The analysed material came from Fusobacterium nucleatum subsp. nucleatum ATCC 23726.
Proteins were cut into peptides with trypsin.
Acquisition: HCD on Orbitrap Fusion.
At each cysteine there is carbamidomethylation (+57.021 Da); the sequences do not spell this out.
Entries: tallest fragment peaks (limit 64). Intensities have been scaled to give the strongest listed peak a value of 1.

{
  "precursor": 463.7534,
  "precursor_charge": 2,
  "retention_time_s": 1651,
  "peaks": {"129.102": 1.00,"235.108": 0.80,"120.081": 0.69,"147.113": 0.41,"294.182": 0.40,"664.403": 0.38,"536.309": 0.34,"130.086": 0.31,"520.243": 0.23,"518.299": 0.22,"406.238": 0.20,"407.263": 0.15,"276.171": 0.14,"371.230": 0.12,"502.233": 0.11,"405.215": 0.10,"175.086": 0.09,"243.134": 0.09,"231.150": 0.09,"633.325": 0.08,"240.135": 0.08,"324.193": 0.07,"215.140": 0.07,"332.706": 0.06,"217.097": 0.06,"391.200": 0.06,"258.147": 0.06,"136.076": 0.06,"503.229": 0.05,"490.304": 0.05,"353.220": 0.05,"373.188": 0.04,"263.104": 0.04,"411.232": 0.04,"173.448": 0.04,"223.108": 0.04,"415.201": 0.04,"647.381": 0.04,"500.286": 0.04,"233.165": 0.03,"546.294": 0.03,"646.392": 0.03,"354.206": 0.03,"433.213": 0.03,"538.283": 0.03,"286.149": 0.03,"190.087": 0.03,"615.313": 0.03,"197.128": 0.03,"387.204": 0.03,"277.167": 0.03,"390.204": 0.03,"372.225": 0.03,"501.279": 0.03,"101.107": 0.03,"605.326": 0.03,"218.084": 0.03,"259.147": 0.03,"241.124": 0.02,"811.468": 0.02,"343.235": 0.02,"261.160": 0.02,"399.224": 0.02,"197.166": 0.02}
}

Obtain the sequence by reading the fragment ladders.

Precursor m/z = 463.7534, charge = 2+, neutral mass = 925.492 Da.

y ions read from the C-terminal end; the starting point is water plus a proton (19.018):
y1 147.113: +128.095 = K
y2 294.182: +147.069 = F
y3 407.263: +113.081 = L/I
y4 536.309: +129.046 = E
y5 664.403: +128.094 = K
y6 811.468: +147.065 = F
Spacing between the final y ion and MH+: 115.03 = D

From the N-terminus, the b series, with one proton (1.007) as its origin:
b2 263.104: +262.097 = a mass that would fit D + F, or M + M
b3 391.200: +128.096 = K
b4 520.243: +129.043 = E
b5 633.325: +113.082 = L/I
Interval from the last b ion to the full peptide (MH+ less H2O): 275.16 = a mass that would fit F + K

Matched peptide: DFKEIFK. Calculated mass: 925.491 Da. Caveat: nothing in these steps tells L from I.

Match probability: 99%
Fragment assignments: imm(K) = 101.107 | imm(F) = 120.081 | y1-H2O = 129.102 | y1-NH3 = 130.086 | y1 = 147.113 | int. EI-CO = 215.140 | int. IF-CO = 233.165 | a2 = 235.108 | int. KE-H2O = 240.135 | int. EI = 243.134 | int. KE = 258.147 | int. IF = 261.160 | b2 = 263.104 | y2-H2O = 276.171 | y2 = 294.182 | y5-NH3++ = 324.193 | y5++ = 332.706 | int. KEI-H2O = 353.220 | int. KEI = 371.230 | b3-H2O = 373.188 | int. FKE-H2O = 387.204 | int. EIF = 390.204 | b3 = 391.200 | int. FKE = 405.215 | y6++ = 406.238 | y3 = 407.263 | b4-H2O = 502.233 | y4-H2O = 518.299 | b4 = 520.243 | y4 = 536.309 | a5 = 605.326 | b5-H2O = 615.313 | b5 = 633.325 | y5-H2O = 646.392 | y5-NH3 = 647.381 | y5 = 664.403 | y6 = 811.468